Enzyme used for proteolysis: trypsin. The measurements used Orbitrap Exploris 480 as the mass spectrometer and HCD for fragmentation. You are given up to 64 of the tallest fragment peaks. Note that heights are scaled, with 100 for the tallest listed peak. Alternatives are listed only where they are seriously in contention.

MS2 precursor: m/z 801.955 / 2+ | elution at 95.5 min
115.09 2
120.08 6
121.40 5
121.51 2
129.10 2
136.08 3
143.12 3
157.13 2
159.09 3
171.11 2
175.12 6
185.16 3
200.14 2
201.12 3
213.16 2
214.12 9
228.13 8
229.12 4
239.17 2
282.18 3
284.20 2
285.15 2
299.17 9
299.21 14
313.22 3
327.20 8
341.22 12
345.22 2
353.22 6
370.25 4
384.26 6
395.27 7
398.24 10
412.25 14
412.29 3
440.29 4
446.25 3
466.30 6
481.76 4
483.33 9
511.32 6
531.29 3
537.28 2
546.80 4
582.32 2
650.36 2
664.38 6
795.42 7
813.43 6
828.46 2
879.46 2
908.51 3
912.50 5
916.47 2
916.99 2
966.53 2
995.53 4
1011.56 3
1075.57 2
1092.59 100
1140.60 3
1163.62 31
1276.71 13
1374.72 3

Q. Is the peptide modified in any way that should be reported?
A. None.

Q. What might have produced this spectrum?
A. VGGLLAPSLMGYVVAR (very strong)

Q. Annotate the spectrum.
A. y10 (1092.59) | y11 (1163.62) | a4 (299.21) | y12 (1276.71) | internal GGLL (341.22) | b3 (214.12) | a6 (483.33) | internal GGL (228.13) | b4 (327.20) | internal LLAP (395.27) | y7 (795.42) | y1 (175.12) | b6 (511.32) | y6 (664.38) | b5 (440.29) | y10²⁺ (546.80) | y9 (995.53) | internal SL (201.12) | y8 (908.51) | imm Y (136.08) | a5 (412.29) | internal GL-CO (143.12) | y8-NH3²⁺ (446.25) | internal LAP (282.18) | internal GLL (284.20) | internal GL (171.11) | y10-NH3 (1075.57) | a2 (129.10) | y3 (345.22) | y11²⁺ (582.32)

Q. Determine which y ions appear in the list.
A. y1, y3, y6, y7, y8, y9, y10, y11 and y12.

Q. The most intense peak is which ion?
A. m/z 1092.59 represents y10, namely the last 10 residues (PSLMGYVVAR), charge 1+.